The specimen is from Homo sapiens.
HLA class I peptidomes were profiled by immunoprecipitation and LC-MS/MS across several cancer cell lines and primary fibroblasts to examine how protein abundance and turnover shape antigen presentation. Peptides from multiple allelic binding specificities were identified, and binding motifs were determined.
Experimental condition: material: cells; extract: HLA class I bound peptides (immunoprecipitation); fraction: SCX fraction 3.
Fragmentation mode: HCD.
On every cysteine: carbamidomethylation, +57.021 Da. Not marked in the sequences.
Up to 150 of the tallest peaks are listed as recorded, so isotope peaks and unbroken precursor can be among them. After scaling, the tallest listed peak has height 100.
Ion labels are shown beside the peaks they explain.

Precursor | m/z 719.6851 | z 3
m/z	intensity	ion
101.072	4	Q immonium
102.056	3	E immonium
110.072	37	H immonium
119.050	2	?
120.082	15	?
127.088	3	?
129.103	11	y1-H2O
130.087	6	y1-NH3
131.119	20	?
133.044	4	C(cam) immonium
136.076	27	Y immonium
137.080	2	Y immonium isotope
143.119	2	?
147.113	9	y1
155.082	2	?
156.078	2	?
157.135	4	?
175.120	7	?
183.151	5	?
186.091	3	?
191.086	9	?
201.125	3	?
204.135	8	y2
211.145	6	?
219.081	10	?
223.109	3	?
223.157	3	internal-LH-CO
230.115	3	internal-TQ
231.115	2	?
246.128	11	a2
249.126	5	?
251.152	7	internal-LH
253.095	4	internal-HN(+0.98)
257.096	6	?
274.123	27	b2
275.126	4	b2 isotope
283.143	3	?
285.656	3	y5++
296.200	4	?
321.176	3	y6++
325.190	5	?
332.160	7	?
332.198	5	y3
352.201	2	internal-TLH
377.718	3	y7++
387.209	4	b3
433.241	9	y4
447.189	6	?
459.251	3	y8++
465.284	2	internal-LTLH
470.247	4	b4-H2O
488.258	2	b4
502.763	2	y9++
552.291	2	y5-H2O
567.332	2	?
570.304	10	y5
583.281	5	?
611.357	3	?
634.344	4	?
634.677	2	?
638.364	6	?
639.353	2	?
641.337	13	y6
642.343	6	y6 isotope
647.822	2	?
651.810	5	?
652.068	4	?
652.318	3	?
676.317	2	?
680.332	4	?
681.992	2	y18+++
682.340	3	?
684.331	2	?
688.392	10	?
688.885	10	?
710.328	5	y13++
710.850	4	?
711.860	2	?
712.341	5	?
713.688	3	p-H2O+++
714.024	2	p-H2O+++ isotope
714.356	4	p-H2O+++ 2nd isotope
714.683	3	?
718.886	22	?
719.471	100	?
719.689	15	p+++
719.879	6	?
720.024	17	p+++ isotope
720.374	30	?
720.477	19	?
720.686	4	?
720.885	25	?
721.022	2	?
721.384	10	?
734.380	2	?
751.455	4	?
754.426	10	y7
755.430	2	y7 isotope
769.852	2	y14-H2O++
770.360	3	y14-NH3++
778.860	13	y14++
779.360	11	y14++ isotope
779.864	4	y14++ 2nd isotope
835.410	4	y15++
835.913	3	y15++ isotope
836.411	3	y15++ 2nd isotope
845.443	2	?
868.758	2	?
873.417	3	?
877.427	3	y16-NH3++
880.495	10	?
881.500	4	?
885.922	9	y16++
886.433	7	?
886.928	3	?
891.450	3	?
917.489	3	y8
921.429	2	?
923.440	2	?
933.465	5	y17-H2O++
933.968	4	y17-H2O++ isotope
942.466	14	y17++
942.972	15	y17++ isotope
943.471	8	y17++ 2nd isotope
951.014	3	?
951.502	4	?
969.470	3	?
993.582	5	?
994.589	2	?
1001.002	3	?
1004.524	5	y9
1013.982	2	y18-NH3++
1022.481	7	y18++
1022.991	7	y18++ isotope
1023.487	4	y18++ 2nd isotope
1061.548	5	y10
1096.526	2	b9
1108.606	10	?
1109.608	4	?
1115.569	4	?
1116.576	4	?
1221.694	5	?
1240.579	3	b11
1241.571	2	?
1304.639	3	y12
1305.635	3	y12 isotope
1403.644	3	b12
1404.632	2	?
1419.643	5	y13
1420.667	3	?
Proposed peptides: {"LCLTLHN(+0.98)NEGSYLAHTQGK": "fair", "LCLTLHNN(+0.98)EGSYLAHTQGK": "speculative"}
Taxon: Homo sapiens | Measured neutral mass: 2156.033 Da